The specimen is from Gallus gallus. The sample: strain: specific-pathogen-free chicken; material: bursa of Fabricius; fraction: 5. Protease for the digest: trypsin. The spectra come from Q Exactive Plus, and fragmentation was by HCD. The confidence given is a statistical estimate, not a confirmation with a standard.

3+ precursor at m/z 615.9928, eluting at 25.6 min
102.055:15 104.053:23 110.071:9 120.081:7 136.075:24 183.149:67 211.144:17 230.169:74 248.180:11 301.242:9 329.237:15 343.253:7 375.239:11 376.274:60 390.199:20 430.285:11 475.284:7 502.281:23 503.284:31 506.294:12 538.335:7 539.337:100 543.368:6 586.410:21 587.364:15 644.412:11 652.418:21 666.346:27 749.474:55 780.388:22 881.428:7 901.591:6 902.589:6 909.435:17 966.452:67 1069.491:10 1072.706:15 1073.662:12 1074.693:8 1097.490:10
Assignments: y_1 376.274, y_2 539.337, y_3 652.418, y_4 749.474, y_4^2 375.239, b_1 390.199, b_2 503.284, b_3 666.346, b_4 780.388, b_5 909.435, b_6 966.452, b_7 1097.490, a_2 475.284, a_7 1069.491, int. PI-28 183.149, int. PI 211.144, E immonium 102.055, M immonium 104.053, Y immonium 136.075, intact tag 230.169
Best match: (+229.16)-C(+57.02)IYNEGMPIYK(+229.16)
Certainty: almost certain, 99%
Bond coverage: 10 of 10
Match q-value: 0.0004
Protein match: DnaJ homolog subfamily A member 1 (DNAJA4, A0A8V1A4B0)
Position in protein: 303-313
Organism: Gallus gallus
Observed mass: 1844.957 Da
Order not fixed by the main ion series: none